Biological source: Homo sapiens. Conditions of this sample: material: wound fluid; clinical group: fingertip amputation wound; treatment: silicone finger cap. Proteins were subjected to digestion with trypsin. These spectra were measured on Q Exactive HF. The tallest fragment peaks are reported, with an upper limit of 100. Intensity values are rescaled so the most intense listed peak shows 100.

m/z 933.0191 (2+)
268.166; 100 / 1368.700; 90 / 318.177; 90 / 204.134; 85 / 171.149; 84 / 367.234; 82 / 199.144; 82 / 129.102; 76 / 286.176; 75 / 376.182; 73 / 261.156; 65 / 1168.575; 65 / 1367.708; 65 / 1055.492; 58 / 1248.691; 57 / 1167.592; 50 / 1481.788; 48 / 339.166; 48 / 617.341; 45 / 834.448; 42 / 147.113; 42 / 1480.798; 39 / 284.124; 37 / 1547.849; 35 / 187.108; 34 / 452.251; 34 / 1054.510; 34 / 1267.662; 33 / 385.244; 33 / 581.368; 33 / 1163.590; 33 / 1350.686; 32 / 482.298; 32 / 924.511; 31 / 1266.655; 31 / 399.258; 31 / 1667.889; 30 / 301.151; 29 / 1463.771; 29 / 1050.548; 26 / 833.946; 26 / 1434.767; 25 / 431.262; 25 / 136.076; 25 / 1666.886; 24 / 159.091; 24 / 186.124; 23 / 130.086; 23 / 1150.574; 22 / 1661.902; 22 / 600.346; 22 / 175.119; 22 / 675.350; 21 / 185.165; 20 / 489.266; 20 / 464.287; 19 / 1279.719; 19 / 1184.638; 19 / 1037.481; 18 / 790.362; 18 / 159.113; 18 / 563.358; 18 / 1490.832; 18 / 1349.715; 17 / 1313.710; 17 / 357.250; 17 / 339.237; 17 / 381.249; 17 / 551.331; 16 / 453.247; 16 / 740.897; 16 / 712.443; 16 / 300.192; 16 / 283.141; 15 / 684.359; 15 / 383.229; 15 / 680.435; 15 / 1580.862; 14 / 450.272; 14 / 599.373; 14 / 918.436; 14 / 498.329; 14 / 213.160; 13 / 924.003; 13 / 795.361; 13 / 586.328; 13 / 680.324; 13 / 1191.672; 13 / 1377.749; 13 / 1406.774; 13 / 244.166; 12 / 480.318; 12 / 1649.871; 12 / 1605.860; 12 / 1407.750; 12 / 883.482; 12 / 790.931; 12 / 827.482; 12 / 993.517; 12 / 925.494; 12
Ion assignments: 147.113 -> y1 +K; 204.134 -> y2 +G; 318.177 -> y3 +N; 431.262 -> y4 +L; 617.341 -> y5 +W; 1054.510 -> y8 +H[+57.0215]QD; 1167.592 -> y9 +L; 1266.655 -> y10 +V; 1367.708 -> y11 +T; 684.359 -> y11 2+; 1480.798 -> y12 +L; 740.897 -> y12 2+; 1666.886 -> y14 +SV; 833.946 -> y14 2+; 883.482 -> y15 2+ +V; 199.144 -> b2 +VV; 286.176 -> b3 +S; 385.244 -> b4 +V; 498.329 -> b5 +L; 599.373 -> b6 +T; 1248.691 -> b11; 1434.767 -> b12 +W; 1547.849 -> b13 +L; 1661.902 -> b14 +N; 129.102 -> y1-H2O; 130.086 -> y1-NH3; 186.124 -> y2-H2O; 187.108 -> y2-NH3; 301.151 -> y3-NH3; 1037.481 -> y8-NH3; 1150.574 -> y9-NH3; 1350.686 -> y11-NH3; 675.350 -> y11-H2O 2+; 1463.771 -> y12-NH3; 1649.871 -> y14-NH3; 268.166 -> b3-H2O; 367.234 -> b4-H2O; 480.318 -> b5-H2O; 581.368 -> b6-H2O; 680.435 -> b7-H2O; 171.149 -> a2; 357.250 -> a4; 1406.774 -> a12; 924.003 -> parent-H2O 2+; 924.511 -> parent-NH3 2+; 185.165 -> internal VL-CO; 213.160 -> internal VL; 300.192 -> internal SVL; 399.258 -> internal VSVL; 159.091 -> Imm-W; 834.448 -> y14 2+ M+1; 1267.662 -> y10 M+1; 1368.700 -> y11 M+1; 1667.889 -> y14 M+1
Rank 1: VVSVLTVLH[+57.0215]QDWLNGK (weak) or VVSVLTVLHQD[+57.0215]WLNGK (very weak)
Positional isomers that this scan does not fully resolve.